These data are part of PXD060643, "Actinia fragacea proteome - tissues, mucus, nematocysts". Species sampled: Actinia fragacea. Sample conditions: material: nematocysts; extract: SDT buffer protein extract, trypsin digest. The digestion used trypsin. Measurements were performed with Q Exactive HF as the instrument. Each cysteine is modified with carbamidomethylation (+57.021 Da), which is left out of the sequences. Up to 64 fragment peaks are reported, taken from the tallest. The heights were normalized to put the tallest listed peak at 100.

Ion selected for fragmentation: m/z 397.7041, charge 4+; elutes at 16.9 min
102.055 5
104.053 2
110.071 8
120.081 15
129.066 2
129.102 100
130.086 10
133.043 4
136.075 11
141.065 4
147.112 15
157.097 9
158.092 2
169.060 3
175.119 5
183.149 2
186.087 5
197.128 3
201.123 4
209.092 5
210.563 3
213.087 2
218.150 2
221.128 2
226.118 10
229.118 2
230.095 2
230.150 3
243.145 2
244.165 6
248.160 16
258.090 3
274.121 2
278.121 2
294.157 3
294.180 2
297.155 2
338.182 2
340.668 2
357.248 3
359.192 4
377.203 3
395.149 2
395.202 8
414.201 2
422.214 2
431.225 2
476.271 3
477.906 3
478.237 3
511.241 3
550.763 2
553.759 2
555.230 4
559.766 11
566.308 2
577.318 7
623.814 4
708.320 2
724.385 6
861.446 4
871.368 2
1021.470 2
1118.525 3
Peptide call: GVANKPCHFTVETK
Probability correct: 0.99
Formula: C69H110N20O21S; Monoisotopic mass: 1586.7875 Da; Precursor error: -0.1 ppm; Intensity explained: 72%; Backbone bonds with an ion: 11 of 13; Order not shown by the fragments: G1-V2, A3-N4
Peak identities:
129.102 → a2
248.160 → y2
120.081 → F immonium
147.112 → y1
559.766 → y9(2+)
130.086 → y1-NH3
157.097 → b2
110.071 → H immonium
577.318 → y5
724.385 → y6
102.055 → E immonium
186.087 → AN internal
133.043 → C(cam) immonium
359.192 → y3-H2O
861.446 → y7
623.814 → y10(2+)
201.123 → TV internal
258.090 → PC internal
478.237 → y12(3+) M+1
1118.525 → y9
230.150 → y2-H2O
477.906 → y12(3+)
377.203 → y3
476.271 → y4
511.241 → y8(2+)
230.095 → PC-CO internal
243.145 → NK internal
1021.470 → y8
431.225 → y7(2+)
158.092 → AN-CO internal
229.118 → VE internal
395.149 → PCH internal
550.763 → y9-H2O(2+)